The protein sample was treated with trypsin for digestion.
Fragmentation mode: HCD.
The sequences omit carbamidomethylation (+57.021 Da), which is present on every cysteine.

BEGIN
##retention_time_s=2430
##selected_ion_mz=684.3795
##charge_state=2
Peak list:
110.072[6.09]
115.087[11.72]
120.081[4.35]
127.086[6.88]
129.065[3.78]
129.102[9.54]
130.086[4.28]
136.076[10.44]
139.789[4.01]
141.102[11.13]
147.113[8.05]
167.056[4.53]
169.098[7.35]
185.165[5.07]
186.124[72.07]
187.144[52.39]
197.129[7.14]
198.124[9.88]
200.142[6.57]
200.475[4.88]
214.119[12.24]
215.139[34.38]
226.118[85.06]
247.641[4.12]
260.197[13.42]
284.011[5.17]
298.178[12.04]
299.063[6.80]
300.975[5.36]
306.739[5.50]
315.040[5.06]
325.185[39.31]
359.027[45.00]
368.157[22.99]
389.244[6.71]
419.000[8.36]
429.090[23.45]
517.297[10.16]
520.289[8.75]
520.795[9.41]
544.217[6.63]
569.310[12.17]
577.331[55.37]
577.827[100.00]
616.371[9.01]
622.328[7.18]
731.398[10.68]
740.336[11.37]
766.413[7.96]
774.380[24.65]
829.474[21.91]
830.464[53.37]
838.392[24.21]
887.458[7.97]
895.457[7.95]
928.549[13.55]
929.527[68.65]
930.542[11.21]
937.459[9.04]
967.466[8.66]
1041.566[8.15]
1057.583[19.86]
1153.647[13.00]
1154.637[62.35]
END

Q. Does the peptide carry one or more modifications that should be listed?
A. Yes, this peptide carries deamidation on N7.

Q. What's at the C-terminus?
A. K, that is, lysine.

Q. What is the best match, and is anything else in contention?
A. NVPQVVN[+0.9840]VQELK (near certain, 98%)

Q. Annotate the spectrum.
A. 129.10 is y1-H2O+ | 130.09 is y1-NH3+ | 147.11 is y1+ | 186.12 is a2+ | 197.13 is VP internal | 198.12 is PQ-CO internal | 214.12 is b2+ | 226.12 is PQ internal | 260.20 is y2+ | 325.19 is VPQ internal | 389.24 is y3+ | 517.30 is y4+ | 520.29 is b5-H2O+ | 520.80 is y9-NH3++ | 569.31 is y10-NH3++ | 577.83 is y10++ | 616.37 is y5+ | 731.40 is y6+ | 830.46 is y7+ | 929.53 is y8+ | 1057.58 is y9+ | 1154.64 is y10+

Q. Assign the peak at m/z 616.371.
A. Peak at m/z 616.371, assigned y5+: the last 5 residues (VQELK), charge 1+.

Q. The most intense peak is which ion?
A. m/z 577.827 is y10++: the last 10 residues (PQVVNVQELK), charge 2+.

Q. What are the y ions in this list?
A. y1, y2, y3, y4, y5, y6, y7, y8, y9 and y10.